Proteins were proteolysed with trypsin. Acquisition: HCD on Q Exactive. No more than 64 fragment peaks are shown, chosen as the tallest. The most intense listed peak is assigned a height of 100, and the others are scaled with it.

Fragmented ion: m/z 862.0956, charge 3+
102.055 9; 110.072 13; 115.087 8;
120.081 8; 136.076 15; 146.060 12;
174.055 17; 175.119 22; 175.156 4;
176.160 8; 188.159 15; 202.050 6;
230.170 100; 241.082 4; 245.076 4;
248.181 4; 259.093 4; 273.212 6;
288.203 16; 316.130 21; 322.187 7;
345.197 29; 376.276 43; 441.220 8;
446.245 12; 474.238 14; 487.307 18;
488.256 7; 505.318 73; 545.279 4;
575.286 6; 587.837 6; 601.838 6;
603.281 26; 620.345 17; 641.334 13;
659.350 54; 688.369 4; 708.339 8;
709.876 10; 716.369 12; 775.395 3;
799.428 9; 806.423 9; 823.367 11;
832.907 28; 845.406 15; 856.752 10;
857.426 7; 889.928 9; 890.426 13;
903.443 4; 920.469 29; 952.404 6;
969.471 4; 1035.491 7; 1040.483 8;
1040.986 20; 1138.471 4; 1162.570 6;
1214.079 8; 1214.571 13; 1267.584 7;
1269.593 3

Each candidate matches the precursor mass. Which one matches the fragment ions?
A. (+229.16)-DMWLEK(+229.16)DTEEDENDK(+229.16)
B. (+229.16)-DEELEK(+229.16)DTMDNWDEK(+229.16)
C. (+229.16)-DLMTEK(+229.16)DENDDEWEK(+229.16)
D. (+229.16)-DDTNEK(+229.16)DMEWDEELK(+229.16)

B ((+229.16)-DEELEK(+229.16)DTMDNWDEK(+229.16)). Match counts for b and y ions: 3 for A, 19 for B, 4 for C and 2 for D.

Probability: 99%
Explained peaks: 102.055 immonium E | 230.170 cleaved tag | 241.082 int. EE-H2O | 245.076 int. DE | 259.093 int. EE | 345.197 b1 | 376.276 y1 | 446.245 a2 | 474.238 b2 | 487.307 y2-H2O | 505.318 y2 | 575.286 a3 | 601.838 b6(2+) | 603.281 b3 | 620.345 y3 | 659.350 b7(2+) | 688.369 a4 | 709.876 b8(2+) | 716.369 b4 | 775.395 b9(2+) | 806.423 y4 | 832.907 b10(2+) | 845.406 b5 | 889.928 b11(2+) | 890.426 b11(2+) 13C | 903.443 y5-NH3 | 920.469 y5 | 1035.491 y6 | 1040.483 b13(2+) | 1267.584 y8